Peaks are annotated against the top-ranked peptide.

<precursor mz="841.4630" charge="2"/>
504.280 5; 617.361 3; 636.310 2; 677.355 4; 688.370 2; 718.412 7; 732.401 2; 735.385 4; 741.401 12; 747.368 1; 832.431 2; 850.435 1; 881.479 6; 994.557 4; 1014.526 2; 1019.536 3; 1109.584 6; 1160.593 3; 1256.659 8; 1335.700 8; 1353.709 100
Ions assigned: {"y5": 504.280, "y6 +I": 617.361, "y7 +T": 718.412, "y8 +Y": 881.479, "y9 +L": 994.557, "y10 +D": 1109.584, "y11 +F": 1256.659, "y12 +P": 1353.709, "y12++": 677.355, "y13++ +K": 741.401, "b6": 688.370, "y12-H2O": 1335.700, "y13-H2O++": 732.401}
Possible peptides:
  SLKPFDLYTIGNSVK - near certain, 99%
Chemical formula: C78H124N18O23
Cleavages seen: 9 of 14
Order not fixed by the main ion series: S1-L2, G11-K15

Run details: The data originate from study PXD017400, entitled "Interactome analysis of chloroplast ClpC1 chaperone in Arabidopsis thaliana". Source organism: Arabidopsis thaliana. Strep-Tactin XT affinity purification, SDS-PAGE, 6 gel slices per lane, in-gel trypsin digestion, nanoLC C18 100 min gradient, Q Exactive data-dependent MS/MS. Recorded for this sample: material: rosette leaf, StrepTactin affinity eluate. Enzymatic digestion was performed using trypsin. Mass spectrometer used: Q Exactive.